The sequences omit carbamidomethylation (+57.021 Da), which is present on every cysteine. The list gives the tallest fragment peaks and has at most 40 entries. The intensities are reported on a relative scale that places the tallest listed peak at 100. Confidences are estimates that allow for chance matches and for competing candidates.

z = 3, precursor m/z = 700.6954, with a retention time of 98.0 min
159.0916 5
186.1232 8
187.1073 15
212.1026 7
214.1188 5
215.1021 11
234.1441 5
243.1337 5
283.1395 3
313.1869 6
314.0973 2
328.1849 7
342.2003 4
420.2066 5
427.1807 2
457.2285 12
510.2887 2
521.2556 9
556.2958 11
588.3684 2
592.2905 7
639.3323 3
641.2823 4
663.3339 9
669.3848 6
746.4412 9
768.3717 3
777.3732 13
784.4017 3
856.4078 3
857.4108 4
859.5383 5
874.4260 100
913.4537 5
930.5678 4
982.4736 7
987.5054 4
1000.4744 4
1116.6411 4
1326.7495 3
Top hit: DVLEVLDESLIPNAATGESK
Confidence in the match: 99%
Lower-ranked matches: none
Mods: none | Calculated monoisotopic mass: 2099.0634 Da | Error: +0.5 ppm | Matched intensity: 79% | Bond coverage: 16 of 19 | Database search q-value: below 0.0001 | Protein's organism: Sordaria macrospora | Neutral mass: 2099.064 Da
Identified fragments:
234.1441: y2
420.2066: y4
521.2556: y5
592.2905: y6
663.3339: y7
777.3732: y8
874.4260: y9
987.5054: y10
215.1021: b2
328.1849: b3
457.2285: b4
556.2958: b5
669.3848: b6
784.4017: b7
913.4537: b8
1000.4744: b9
856.4078: y9-18
857.4108: y9-17
982.4736: b9-18
187.1073: a2
212.1026: internal-PN
243.1337: internal-LE
283.1395: internal-PNA
342.2003: internal-VLE
Further peaks fit a co-eluting peptide: NVVVAYEPIWAIGTGLVATK (3+, m/z 701.06): b2 214.1188, b3 313.1869, y6 588.3684, y8 746.4412, y11 1116.6411

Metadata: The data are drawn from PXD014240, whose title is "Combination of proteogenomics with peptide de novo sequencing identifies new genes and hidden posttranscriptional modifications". Sample species: Sordaria macrospora. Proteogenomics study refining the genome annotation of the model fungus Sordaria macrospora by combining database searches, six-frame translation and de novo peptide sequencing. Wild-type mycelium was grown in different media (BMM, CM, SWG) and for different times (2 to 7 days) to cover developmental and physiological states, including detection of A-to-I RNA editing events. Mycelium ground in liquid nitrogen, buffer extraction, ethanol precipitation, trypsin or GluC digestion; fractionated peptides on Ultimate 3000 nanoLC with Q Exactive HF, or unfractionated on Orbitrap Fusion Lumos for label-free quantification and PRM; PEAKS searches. Conditions of this sample: strain: R19027 (wild type); genotype: wild type; genome: PRJNA391581; material: mycelium; time: 7 days; medium: BMM liquid medium; method: trypsin digestion, pH 8. The protease here was trypsin.